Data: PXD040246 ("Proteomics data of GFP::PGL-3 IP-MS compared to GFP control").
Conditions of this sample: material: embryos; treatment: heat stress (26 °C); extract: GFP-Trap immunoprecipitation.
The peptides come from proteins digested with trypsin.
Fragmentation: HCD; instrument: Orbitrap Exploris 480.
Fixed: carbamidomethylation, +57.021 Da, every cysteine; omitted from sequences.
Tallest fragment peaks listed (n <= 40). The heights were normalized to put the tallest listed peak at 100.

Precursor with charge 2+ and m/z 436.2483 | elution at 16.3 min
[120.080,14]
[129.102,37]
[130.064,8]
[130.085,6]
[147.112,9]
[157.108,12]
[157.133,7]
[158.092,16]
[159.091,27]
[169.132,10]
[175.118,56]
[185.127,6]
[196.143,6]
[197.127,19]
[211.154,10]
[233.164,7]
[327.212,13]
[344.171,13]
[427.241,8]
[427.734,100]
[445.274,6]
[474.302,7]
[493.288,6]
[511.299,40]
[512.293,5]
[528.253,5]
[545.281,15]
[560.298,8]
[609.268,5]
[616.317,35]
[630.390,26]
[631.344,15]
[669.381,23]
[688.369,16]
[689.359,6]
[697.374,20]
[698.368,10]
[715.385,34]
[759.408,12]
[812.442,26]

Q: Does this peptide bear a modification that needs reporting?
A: No, none.

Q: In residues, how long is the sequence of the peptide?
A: It has 7 residues.

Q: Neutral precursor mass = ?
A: In daltons, 870.482, from (m/z − 1.00728) × 2.

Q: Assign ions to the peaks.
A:
* 175.118 = y_1 +R
* 545.281 = y_4 +PSW
* 616.317 = y_5 +A
* 715.385 = y_6 +V
* 327.212 = b_3 +RVA
* 511.299 = b_5 +PS
* 697.374 = b_6 +W
* 157.108 = y_1-H2O
* 158.092 = y_1-NH3
* 344.171 = y_2-NH3
* 528.253 = y_4-NH3
* 493.288 = b_5-H2O
* 669.381 = a_6
* 427.241 = parent-H2O^2
* 427.734 = parent-NH3^2
* 159.091 = W immonium

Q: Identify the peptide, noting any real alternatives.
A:
1. RVAPSWR - 98%

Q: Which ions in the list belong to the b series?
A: b3, b5 and b6.

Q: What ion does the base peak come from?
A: The ion parent-NH3^2 gives the peak at m/z 427.734; it corresponds to the whole peptide after loss of ammonia.

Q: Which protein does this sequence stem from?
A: 60S ribosomal protein L32 (rpl-32, Q22716), residues 29 to 35.